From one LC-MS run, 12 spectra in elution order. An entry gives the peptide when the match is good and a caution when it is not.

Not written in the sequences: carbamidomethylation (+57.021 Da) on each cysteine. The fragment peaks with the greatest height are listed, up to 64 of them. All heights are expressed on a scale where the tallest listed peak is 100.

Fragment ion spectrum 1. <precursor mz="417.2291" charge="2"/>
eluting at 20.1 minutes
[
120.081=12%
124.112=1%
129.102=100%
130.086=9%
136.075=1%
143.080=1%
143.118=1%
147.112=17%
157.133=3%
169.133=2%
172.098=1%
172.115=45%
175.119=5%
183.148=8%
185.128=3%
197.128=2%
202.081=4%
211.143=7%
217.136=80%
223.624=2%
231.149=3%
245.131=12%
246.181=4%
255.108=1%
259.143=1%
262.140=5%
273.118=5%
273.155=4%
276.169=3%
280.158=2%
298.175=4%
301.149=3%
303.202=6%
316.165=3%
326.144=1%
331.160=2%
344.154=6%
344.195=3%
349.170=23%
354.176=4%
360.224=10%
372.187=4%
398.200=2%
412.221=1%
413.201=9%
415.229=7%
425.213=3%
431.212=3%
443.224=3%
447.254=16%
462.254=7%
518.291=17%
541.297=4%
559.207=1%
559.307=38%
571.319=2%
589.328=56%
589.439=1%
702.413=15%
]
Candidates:
* MLAASGGVK, probability 99%
Peaks accounted for: y1-18 at 129.102; y1-17 at 130.086; internal AA at 143.080; y1 at 147.112; internal LA-28 at 157.133; internal LA at 185.128; internal SGG at 202.081; a2 at 217.136; b2 at 245.131; y2 at 246.181; internal ASGG at 273.118; internal SGGV at 301.149; y3 at 303.202; b3 at 316.165; y4 at 360.224; y5 at 447.254; y6 at 518.291; y7-18 at 571.319; y7 at 589.328; y8 at 702.413

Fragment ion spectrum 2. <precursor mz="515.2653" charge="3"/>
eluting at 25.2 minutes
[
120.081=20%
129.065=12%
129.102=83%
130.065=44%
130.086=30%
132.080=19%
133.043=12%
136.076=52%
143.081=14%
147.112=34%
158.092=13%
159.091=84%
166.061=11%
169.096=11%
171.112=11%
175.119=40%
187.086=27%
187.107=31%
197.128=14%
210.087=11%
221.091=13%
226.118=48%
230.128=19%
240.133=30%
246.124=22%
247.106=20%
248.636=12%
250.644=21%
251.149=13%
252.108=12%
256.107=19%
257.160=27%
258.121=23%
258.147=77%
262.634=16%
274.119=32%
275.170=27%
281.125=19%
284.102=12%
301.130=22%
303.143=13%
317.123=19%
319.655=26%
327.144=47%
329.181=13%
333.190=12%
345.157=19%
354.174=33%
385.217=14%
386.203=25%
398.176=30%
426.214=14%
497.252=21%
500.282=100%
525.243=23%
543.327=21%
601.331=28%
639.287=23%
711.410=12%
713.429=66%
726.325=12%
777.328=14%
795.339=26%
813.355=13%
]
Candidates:
* QYLHNSSLTPQQK, probability 90%
Peaks accounted for: y1-18 at 129.102; y1-17 at 130.086; Imm-Y at 136.076; y1 at 147.112; y4(2+) at 250.644; y2-18 at 257.160; y2-17 at 258.147; b4-18(2+) at 262.634; b2-18 at 274.119; y2 at 275.170; b5-18(2+) at 319.655; internal PQQ at 354.174; y3-18 at 385.217; y3-17 at 386.203; y4 at 500.282; b4-17 at 525.243; y5 at 601.331; b5-17 at 639.287; b6-17 at 726.325; b7-17 at 813.355

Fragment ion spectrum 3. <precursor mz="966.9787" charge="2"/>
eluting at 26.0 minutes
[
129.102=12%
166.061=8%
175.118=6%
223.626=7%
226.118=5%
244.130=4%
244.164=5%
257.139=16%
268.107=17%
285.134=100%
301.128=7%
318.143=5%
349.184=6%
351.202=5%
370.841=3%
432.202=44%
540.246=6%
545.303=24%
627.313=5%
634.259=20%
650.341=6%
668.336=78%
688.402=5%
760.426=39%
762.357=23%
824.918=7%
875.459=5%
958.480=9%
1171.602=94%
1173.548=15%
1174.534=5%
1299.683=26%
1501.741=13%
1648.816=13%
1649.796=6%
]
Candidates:
* FHFSDKPQADSKPVSSR, probability 99%
Peaks accounted for: y1 at 175.118; internal PQ at 226.118; internal DK at 244.130; a2 at 257.139; b2 at 285.134; y3 at 349.184; b3 at 432.202; y5 at 545.303; b5 at 634.259; y7 at 760.426; b6 at 762.357; y15(2+) at 824.918; y8 at 875.459; precursor-17(2+) at 958.480; y11 at 1171.602; b10 at 1173.548; y12 at 1299.683; y14 at 1501.741; y15 at 1648.816

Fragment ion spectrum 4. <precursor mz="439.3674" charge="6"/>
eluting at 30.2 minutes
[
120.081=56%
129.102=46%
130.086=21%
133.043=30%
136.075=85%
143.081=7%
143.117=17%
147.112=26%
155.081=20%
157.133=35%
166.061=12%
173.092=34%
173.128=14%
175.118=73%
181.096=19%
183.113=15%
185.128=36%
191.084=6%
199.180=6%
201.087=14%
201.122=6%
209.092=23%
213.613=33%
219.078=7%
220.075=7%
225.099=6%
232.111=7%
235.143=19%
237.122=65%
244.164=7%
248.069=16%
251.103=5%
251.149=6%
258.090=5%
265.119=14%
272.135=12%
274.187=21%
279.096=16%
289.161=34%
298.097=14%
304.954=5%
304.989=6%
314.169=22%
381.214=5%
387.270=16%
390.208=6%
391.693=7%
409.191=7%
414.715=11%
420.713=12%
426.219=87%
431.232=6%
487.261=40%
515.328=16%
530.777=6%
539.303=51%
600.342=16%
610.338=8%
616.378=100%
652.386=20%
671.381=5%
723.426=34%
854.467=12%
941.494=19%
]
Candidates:
* IAEPCSCVHCHTTHSMALIHNR, probability 90%
Peaks accounted for: Imm-C(cam) at 133.043; a2 at 157.133; y1 at 175.118; b2 at 185.128; y3(2+) at 213.613; y2-17 at 272.135; y2 at 289.161; b3 at 314.169; y3-17 at 409.191; y3 at 426.219; y9-18(2+) at 530.777; y4 at 539.303; y5 at 652.386; y6 at 723.426; y7 at 854.467; y8 at 941.494

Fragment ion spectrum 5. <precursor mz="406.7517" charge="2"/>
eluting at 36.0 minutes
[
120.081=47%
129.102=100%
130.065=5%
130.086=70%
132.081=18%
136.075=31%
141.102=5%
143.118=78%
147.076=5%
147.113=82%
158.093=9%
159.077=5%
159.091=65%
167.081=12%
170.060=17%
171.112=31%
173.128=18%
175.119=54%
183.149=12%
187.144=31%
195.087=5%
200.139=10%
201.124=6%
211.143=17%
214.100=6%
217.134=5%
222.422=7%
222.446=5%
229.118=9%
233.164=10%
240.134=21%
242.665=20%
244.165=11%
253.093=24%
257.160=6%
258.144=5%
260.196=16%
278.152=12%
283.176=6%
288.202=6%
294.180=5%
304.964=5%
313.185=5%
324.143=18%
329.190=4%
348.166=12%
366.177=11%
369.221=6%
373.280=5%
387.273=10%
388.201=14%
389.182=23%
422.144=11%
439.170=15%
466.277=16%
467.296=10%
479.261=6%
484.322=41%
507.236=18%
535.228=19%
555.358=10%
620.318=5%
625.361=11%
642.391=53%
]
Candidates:
* KEPIGLR, probability 85%
Peaks accounted for: y1-17 at 158.093; y1 at 175.119; b2-18 at 240.134; b2 at 258.144; y2 at 288.202; y5 at 555.358

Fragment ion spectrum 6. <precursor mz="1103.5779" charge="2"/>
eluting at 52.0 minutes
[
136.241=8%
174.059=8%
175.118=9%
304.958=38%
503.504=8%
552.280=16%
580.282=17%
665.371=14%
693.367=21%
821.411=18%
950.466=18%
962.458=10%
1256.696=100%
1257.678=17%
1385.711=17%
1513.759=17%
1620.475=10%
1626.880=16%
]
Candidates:
* GAVASGHLQEPGTSVQTALLNR, probability 60%
Peaks accounted for: y1 at 175.118; b7 at 580.282; a8 at 665.371; b8 at 693.367; b10 at 950.466; y12 at 1256.696; y15 at 1626.880

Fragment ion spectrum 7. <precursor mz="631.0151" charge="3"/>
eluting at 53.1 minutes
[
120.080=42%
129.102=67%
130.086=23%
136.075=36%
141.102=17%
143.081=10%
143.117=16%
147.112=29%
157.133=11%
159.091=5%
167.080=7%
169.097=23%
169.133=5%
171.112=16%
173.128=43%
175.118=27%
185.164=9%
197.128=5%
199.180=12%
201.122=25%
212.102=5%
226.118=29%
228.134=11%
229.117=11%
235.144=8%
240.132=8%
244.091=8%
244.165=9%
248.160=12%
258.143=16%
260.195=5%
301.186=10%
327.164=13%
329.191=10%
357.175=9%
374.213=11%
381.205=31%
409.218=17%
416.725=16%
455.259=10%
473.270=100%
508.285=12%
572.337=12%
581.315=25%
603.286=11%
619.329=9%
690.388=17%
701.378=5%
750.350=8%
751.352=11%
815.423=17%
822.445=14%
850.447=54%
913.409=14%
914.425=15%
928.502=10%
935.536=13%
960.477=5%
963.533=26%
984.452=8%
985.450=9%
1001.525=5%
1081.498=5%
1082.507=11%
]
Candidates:
* AAARPNPTAILNEVPQTK, probability 99%
Peaks accounted for: y1-18 at 129.102; y1-17 at 130.086; b2 at 143.081; y1 at 147.112; y4-18(2+) at 228.134; y2 at 248.160; internal PQT at 327.164; internal LNE at 357.175; b8-18(2+) at 381.205; b9-18(2+) at 416.725; y4-18 at 455.259; y4 at 473.270; y5 at 572.337; b6 at 581.315; y6 at 701.378; y7 at 815.423; b16(2+) at 822.445; b9 at 850.447; y8 at 928.502; a10 at 935.536; b10 at 963.533

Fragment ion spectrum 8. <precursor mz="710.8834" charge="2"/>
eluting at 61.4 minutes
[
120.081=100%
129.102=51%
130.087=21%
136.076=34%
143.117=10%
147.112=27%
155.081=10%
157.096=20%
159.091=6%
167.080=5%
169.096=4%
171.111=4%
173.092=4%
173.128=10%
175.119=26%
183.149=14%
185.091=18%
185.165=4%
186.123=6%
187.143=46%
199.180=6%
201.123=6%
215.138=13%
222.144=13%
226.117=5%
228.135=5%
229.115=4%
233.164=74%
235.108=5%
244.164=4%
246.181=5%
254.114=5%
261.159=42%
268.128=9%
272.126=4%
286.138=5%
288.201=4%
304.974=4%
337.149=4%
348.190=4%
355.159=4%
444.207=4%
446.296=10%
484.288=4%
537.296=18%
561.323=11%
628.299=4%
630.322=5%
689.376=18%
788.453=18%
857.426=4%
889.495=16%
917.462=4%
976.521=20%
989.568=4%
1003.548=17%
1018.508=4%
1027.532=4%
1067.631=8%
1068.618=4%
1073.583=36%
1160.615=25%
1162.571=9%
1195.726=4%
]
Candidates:
* LFSPSTVQDSLVK, probability 99%
Peaks accounted for: Imm-F at 120.081; y1-18 at 129.102; y1-17 at 130.087; y1 at 147.112; internal SP-28 at 157.096; internal SP-18 at 167.080; internal TV-28 at 173.128; internal SP at 185.091; internal TV at 201.123; internal VQ at 228.135; a2 at 233.164; internal FS at 235.108; y2 at 246.181; b2 at 261.159; internal PST-18 at 268.128; internal PST at 286.138; b3 at 348.190; internal TVQD at 444.207; y4 at 446.296; y10(2+) at 537.296; y5 at 561.323; y6 at 689.376; y7 at 788.453; y8 at 889.495; y9 at 976.521; y10 at 1073.583; y11 at 1160.615

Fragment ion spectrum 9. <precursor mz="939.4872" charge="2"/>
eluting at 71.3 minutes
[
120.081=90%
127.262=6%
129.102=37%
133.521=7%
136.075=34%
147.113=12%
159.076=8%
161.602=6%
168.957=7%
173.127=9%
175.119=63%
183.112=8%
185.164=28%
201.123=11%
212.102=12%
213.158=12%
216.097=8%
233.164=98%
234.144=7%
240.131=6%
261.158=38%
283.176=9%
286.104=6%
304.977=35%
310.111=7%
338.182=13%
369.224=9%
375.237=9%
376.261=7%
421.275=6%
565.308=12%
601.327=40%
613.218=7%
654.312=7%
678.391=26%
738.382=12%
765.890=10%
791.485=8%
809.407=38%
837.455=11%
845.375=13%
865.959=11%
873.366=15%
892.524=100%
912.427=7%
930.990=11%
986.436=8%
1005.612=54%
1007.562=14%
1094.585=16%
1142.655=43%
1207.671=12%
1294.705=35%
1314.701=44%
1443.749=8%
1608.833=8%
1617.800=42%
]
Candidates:
* FISSEGDHITLLNIYR, probability 99%
Peaks accounted for: Imm-F at 120.081; Imm-Y at 136.075; internal IS-28 at 173.127; y1 at 175.119; internal IS-18 at 183.112; internal IS at 201.123; a2 at 233.164; b2 at 261.158; internal GDH at 310.111; y2 at 338.182; y4 at 565.308; y5 at 678.391; y13(2+) at 765.890; y6 at 791.485; y14(2+) at 809.407; a8 at 845.375; y15(2+) at 865.959; b8 at 873.366; y7 at 892.524; precursor-17(2+) at 930.990; y8 at 1005.612; y9 at 1142.655; y11 at 1314.701; y12 at 1443.749; y14 at 1617.800

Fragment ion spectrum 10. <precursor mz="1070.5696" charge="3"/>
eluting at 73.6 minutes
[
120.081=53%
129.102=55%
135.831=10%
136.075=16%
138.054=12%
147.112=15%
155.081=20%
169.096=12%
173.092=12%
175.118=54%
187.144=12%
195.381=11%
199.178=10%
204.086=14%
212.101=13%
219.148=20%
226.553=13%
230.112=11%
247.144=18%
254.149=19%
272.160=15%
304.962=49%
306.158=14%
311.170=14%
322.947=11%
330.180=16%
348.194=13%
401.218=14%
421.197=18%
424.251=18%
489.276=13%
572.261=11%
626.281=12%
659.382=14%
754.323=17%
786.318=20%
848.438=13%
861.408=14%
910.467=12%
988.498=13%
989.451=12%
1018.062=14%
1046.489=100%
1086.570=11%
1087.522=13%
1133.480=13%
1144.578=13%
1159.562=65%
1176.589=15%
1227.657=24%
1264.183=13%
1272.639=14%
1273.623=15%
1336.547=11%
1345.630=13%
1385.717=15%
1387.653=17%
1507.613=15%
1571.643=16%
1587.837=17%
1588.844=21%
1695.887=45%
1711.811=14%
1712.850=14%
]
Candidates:
* LGTGENLAPWHPIKPGGVLILGQEQDTVGGR, probability 90%
Peaks accounted for: y1 at 175.118; internal PGG at 212.101; b3-18 at 254.149; b3 at 272.160; b4-18 at 311.170; internal PWH at 421.197; internal PGGVL at 424.251; y5 at 489.276; b6 at 572.261; y17(2+) at 848.438; y8 at 861.408; y9 at 989.451; y10 at 1046.489; y11 at 1159.562; b11 at 1176.589; y23(2+) at 1227.657; y12 at 1272.639; b12 at 1273.623; y13 at 1385.717; y17 at 1695.887

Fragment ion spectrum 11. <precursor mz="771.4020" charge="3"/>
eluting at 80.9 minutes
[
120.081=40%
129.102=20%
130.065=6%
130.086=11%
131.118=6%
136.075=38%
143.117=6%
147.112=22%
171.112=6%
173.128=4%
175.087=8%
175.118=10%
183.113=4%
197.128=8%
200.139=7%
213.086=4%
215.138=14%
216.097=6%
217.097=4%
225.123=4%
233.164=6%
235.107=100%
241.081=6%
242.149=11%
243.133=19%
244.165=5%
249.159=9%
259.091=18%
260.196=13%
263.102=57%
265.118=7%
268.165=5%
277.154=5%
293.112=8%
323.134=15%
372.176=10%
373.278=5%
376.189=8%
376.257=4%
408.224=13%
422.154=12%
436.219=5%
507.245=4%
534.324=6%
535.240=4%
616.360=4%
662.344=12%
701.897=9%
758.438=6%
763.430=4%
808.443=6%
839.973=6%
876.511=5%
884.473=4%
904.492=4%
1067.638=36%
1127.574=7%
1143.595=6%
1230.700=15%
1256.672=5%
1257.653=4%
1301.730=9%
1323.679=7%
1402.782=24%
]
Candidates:
* DFIEEYITAYPNRPMVLLK, probability 99%
Peaks accounted for: Imm-F at 120.081; y1-18 at 129.102; y1-17 at 130.086; Imm-Y at 136.075; y1 at 147.112; internal IT-18 at 197.128; internal IT at 215.138; internal IE-18 at 225.123; a2 at 235.107; internal EE-18 at 241.081; internal IE at 243.133; internal YI-28 at 249.159; internal EE at 259.091; y2 at 260.196; b2 at 263.102; internal EY-28 at 265.118; internal YI at 277.154; internal EY at 293.112; internal IEE at 372.176; y3 at 373.278; b3 at 376.189; internal EEY at 422.154; internal EYIT at 507.245; y9(2+) at 534.324; internal IEEY at 535.240; y12(2+) at 701.897; y13(2+) at 758.438; y14(2+) at 839.973; y15(2+) at 904.492; y9 at 1067.638; y10 at 1230.700; y11 at 1301.730; y12 at 1402.782

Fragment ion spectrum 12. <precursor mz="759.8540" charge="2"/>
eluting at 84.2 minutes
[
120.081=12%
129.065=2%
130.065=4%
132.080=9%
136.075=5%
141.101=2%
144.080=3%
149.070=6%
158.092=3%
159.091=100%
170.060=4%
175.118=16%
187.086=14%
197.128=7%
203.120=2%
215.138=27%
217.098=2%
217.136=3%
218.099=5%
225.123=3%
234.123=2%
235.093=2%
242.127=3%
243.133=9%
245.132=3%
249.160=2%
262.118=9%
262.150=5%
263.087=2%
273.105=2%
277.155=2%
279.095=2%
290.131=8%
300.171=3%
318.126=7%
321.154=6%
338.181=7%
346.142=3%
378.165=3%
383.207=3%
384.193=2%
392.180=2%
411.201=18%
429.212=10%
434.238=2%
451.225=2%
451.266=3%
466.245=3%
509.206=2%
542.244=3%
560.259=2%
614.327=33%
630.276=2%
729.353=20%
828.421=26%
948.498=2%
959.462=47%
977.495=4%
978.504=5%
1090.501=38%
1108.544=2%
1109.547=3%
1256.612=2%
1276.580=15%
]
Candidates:
* ELWMMVDYLYR, probability 99%
Peaks accounted for: Imm-Y at 136.075; y1-17 at 158.092; Imm-W at 159.091; y1 at 175.118; a2 at 215.138; b2-18 at 225.123; internal MM-28 at 235.093; b2 at 243.133; internal YL-28 at 249.160; internal MM at 263.087; internal YL at 277.155; internal DY at 279.095; internal WM-28 at 290.131; internal LW at 300.171; internal WM at 318.126; y2-17 at 321.154; y2 at 338.181; internal MVD at 346.142; internal VDY at 378.165; internal DYL at 392.180; b3-18 at 411.201; b3 at 429.212; y3-17 at 434.238; y3 at 451.266; internal MVDY at 509.206; b4-18 at 542.244; y4 at 614.327; y9-17(2+) at 630.276; y5 at 729.353; y6 at 828.421; y7 at 959.462; y8 at 1090.501; y9 at 1276.580

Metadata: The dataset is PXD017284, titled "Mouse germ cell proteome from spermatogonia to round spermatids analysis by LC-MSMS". Species of origin: Mus musculus. The proteins were cleaved with trypsin. MS instrument: Q Exactive HF | fragmentation: HCD.